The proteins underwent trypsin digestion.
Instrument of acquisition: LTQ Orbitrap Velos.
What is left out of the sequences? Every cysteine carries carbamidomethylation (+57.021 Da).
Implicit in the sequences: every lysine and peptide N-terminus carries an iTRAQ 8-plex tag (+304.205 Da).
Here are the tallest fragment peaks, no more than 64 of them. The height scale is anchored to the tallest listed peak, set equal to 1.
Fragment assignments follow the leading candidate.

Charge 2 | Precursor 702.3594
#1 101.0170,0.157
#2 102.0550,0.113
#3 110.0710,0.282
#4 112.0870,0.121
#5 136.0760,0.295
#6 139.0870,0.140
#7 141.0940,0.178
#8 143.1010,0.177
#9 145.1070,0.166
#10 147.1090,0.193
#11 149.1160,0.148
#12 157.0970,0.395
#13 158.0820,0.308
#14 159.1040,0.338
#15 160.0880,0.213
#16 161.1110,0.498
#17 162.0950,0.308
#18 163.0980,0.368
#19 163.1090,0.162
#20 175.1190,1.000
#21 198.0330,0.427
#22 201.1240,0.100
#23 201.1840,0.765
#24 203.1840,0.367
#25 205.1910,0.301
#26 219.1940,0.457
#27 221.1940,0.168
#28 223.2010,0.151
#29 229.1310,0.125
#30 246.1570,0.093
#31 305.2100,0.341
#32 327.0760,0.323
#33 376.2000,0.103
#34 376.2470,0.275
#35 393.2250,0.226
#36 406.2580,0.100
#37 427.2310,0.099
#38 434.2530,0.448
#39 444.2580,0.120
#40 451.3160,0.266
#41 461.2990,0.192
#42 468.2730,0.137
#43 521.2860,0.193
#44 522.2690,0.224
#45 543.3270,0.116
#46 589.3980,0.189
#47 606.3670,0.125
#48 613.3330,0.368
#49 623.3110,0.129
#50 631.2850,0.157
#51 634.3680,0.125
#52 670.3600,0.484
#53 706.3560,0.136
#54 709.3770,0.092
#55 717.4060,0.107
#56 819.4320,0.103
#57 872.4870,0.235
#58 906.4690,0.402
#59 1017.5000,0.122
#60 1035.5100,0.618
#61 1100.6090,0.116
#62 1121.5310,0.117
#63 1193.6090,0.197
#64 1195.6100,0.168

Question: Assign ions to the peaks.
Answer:
| m/z | ion |
|---|---|
| 175.1190 | y1+ |
| 246.1570 | y2+ |
| 393.2250 | y3+ |
| 522.2690 | y4+ |
| 623.3110 | y5+ |
| 434.2530 | b1+ |
| 521.2860 | b2+ |
| 634.3680 | b3+ |
| 229.1310 | y2-NH3+ |
| 376.2000 | y3-NH3+ |
| 706.3560 | y6-CH4SO+ |
| 819.4320 | y7-CH4SO+ |
| 906.4690 | y8-CH4SO+ |
| 717.4060 | b4-CH4SO+ |
| 406.2580 | a1+ |
| 606.3670 | a3+ |
| 670.3600 | p-CH4SO++ |
| 102.0550 | immonium E |
| 112.0870 | immonium R-NH3 |
| 305.2100 | whole tag |

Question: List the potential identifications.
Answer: ESLM[+15.9949]TEFAR (99%)

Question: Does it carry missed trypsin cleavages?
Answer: None.